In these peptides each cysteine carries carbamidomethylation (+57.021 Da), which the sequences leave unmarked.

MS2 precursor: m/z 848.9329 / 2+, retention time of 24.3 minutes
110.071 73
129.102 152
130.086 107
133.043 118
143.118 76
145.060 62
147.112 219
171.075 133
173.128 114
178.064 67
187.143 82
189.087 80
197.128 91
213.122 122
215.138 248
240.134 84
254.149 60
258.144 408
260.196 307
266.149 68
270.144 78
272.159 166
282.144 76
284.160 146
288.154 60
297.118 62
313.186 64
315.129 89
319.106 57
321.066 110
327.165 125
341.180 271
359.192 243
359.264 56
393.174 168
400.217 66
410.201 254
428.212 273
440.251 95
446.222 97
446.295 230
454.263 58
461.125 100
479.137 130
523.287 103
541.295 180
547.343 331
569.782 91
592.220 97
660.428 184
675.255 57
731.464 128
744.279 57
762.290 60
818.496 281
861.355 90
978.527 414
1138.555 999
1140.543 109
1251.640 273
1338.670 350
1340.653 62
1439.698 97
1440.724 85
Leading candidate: SGLTSICCSALTSVLK (confidence 99%)
Modifications: only the fixed ones; Formula: C70H125N19O25S2; Precursor error: -1.4 ppm; Intensity explained: 74%; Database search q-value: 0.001; Measured neutral mass: 1695.851 Da; Cleavage: one end was not made by the enzyme
Fragment annotation: 147.112 -> y1; 260.196 -> y2; 359.264 -> y3; 446.295 -> y4; 547.343 -> y5; 660.428 -> y6; 731.464 -> y7; 818.496 -> y8; 978.527 -> y9; 1138.555 -> y10; 569.782 -> y10^2+; 1251.640 -> y11; 1338.670 -> y12; 145.060 -> b2; 258.144 -> b3; 359.192 -> b4; 446.222 -> b5; 129.102 -> y1-H2O; 130.086 -> y1-NH3; 240.134 -> b3-H2O; 341.180 -> b4-H2O; 428.212 -> b5-H2O; 541.295 -> b6-H2O; 861.355 -> b8-H2O; 171.075 -> TS-H2O internal; 187.143 -> LT-CO internal; 189.087 -> TS internal; 197.128 -> LT-H2O internal; 215.138 -> LT internal; 254.149 -> GLT-H2O internal; 270.144 -> TSV-H2O internal; 272.159 -> GLT internal; 288.154 -> TSV internal; 319.106 -> CSA internal; 321.066 -> CC internal; 479.137 -> CCSA internal; 133.043 -> imm. C(cam)

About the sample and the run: The sample analysed here came from Mus musculus. Enzyme: trypsin. The fragmentation method was HCD, and the measurements were made on Q Exactive HF.